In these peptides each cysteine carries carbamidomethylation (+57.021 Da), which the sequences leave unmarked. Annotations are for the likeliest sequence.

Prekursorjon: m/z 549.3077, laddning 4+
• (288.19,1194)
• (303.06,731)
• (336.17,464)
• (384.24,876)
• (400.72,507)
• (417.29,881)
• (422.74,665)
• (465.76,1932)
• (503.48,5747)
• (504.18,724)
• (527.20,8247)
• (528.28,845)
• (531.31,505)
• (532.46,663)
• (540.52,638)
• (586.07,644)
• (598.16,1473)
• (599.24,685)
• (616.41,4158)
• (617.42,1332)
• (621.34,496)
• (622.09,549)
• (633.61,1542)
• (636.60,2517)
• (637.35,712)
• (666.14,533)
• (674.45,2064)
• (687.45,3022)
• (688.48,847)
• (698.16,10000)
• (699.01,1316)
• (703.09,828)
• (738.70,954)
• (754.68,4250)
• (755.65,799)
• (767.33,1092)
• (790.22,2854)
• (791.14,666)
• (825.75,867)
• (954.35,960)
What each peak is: y2 +IR at 288.19, y3 +E at 417.29, y5 +AQ at 616.41, y6 +A at 687.45, y7++ +L at 400.72, b12++ at 633.61, b13++ +E at 698.16, b14++ +L at 754.68, b14+++ at 503.48, b15++ +A at 790.22, b15+++ at 527.20, b16++ +A at 825.75, b18++ +QE at 954.35, b18+++ at 636.60, b19+++ +I at 674.45, b10-H2O++ at 532.46, b11++ or y11-H2O++ at 598.16, y13-H2O++ or y19+++ at 703.09, y5 isotope at 617.42, y6 isotope at 688.48
First choice: SEKKPDSLPVLAELAAQEIR (confidence 99%)
Chemical formula: C96H164N26O32
Share of listed intensity explained: 77%
Cleavages seen: 8 of 19
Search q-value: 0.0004
Organism: Bacillus subtilis
Precursor neutral mass: 2193.202 Da

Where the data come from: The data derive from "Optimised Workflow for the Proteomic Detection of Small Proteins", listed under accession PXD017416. The sample comes from Bacillus subtilis subsp. subtilis str. 168. Sample conditions: strain: 168 trp+; material: cells (intracellular proteins); extract: Arg-C digest; method: LTQ Orbitrap Elite, CID. For these spectra the fragmentation method was CID. Fragments were measured at unit resolution, so match them within 0.5 m/z.